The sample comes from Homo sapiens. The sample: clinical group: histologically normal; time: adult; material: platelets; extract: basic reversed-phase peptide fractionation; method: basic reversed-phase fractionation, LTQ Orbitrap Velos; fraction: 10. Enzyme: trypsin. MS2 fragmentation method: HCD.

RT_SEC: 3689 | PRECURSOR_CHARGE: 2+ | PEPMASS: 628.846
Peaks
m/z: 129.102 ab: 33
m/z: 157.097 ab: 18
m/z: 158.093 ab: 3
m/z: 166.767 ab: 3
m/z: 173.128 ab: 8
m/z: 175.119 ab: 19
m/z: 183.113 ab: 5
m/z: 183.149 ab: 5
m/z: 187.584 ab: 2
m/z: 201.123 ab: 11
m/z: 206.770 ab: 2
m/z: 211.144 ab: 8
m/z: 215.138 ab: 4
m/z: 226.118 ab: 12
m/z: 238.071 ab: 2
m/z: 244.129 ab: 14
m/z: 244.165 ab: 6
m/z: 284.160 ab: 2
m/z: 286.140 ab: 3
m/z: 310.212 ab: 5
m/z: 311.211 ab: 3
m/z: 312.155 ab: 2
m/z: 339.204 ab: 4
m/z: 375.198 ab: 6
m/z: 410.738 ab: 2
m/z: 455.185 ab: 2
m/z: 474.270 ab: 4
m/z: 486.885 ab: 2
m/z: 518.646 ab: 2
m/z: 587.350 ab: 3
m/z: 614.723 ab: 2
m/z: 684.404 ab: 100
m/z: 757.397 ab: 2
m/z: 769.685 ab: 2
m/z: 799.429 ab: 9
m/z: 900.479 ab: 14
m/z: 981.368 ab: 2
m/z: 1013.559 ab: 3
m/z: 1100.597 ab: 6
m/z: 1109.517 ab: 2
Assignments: {"y1 +R": 175.119, "y3 +AE": 375.198, "y4 +V": 474.270, "y5 +L": 587.350, "y6 +P": 684.404, "y7 +D": 799.429, "y8 +T": 900.479, "y9 +L": 1013.559, "y10 +S": 1100.597, "b1 +[Carbamyl]-L": 157.097, "b2 +S": 244.129, "y1-NH3": 158.093, "b2-H2O": 226.118, "b3-H2O": 339.204, "a1": 129.102, "internal SL-CO": 173.128, "internal SL-H2O": 183.113, "internal PL-CO": 183.149, "internal SL": 201.123, "internal PL": 211.144, "internal LT": 215.138, "internal PLV": 310.212}
Best match: [Carbamyl]-LSLTDPLVAER [99%]
Mods: carbamylation on the N-terminus
Elemental formula: C54H93N15O19
Theoretical neutral mass: 1255.6772 Da
Explained intensity: 86%
Backbone bonds with an ion: 9 of 10
Observed mass: 1255.677 Da
Residues the ladder does not order: A9-E10